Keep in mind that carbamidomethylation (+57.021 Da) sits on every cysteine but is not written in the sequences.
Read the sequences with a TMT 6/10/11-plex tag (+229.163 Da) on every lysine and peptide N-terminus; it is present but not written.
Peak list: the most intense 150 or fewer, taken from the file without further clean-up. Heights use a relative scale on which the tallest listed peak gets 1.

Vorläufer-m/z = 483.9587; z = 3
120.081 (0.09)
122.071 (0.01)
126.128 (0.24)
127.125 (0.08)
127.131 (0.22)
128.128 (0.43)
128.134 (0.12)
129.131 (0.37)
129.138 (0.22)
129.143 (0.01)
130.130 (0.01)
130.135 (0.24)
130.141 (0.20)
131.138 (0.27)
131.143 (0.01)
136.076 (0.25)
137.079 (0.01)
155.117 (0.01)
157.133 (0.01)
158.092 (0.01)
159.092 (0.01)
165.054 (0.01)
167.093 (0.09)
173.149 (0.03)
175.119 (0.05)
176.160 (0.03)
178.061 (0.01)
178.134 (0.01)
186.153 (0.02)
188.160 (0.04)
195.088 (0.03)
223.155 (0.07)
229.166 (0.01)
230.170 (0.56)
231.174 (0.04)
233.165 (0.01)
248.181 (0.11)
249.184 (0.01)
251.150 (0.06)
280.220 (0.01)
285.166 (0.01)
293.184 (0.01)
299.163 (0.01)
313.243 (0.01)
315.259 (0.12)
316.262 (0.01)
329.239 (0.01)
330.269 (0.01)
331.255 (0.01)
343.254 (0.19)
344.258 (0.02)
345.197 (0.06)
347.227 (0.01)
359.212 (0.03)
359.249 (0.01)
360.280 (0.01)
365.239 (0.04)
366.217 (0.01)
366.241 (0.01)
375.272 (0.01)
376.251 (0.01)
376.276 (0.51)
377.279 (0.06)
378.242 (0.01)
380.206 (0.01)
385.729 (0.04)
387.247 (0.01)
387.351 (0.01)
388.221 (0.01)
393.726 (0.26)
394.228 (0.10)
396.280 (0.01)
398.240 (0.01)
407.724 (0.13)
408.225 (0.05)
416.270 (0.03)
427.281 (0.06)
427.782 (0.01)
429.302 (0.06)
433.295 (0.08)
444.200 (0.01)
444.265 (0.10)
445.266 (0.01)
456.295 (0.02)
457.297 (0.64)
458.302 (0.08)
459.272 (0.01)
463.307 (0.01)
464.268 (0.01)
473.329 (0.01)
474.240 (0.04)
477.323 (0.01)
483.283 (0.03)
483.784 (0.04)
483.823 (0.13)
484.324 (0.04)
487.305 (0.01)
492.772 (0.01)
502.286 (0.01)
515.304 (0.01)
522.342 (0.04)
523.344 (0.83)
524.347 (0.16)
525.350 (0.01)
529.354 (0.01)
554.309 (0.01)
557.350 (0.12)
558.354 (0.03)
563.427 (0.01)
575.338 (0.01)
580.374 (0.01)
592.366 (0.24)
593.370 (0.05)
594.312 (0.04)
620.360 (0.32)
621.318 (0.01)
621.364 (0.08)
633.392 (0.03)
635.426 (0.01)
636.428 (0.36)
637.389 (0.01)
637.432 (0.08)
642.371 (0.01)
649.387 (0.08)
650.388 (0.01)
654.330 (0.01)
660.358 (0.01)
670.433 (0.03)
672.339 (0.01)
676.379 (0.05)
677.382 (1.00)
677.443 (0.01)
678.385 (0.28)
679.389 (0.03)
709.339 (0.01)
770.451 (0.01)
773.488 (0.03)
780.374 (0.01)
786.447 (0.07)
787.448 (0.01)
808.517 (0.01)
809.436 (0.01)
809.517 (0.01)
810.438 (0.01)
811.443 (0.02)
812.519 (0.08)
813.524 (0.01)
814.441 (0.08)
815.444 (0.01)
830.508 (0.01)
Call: INYGHLFK, probability 0.99
Monoisotopic mass: 1448.8546 Da; Bond coverage: 7 of 7; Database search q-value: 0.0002; Source protein: Regulator of microtubule dynamics protein 2 (RMDN2, Q96LZ7); Order not fixed by the main ion series: none
Explained peaks:
b4: 677.38
y2: 523.34
b2: 457.30
cleaved tag: 230.17
y1: 376.28
reporter ion: 128.13
reporter ion: 129.13
y3: 636.43
b3: 620.36
b4+i: 678.39
reporter ion: 131.14
Imm-Y: 136.08
reporter ion: 126.13
a3: 592.37
reporter ion: 130.14
reporter ion: 129.14
reporter ion: 127.13
reporter ion: 130.14
b1: 343.25
y2+i: 524.35
b5^2: 407.72
a1: 315.26
reporter ion: 128.13
GH-28 internal: 167.09
Imm-F: 120.08
reporter ion: 127.13
b5: 814.44
b3+i: 621.36
a4: 649.39
b2+i: 458.30
y3+i: 637.43
HL-28 internal: 223.16
a5: 786.45
a2: 429.30
HL internal: 251.15
y1+i: 377.28
b5^2+i: 408.23
a3+i: 593.37
cleaved tag+i: 231.17
GH internal: 195.09
y4: 773.49
b4+2i: 679.39
b1+i: 344.26
a4+i: 650.39
b5+i: 815.44
y4^2: 387.25
y2+2i: 525.35
y5: 830.51
reporter ion: 129.14
a1+i: 316.26
a5+i: 787.45
b4-17: 660.36
y7^2: 554.31
Imm-Y+i: 137.08
reporter ion: 130.13
b6^2: 464.27
reporter ion: 131.14
y1-17: 359.25

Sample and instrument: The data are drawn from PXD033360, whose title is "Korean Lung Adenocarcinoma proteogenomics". Sampled organism(s): Homo sapiens. The peptides come from proteins digested with trypsin. Fragmentation was carried out by HCD, with Q Exactive as the instrument.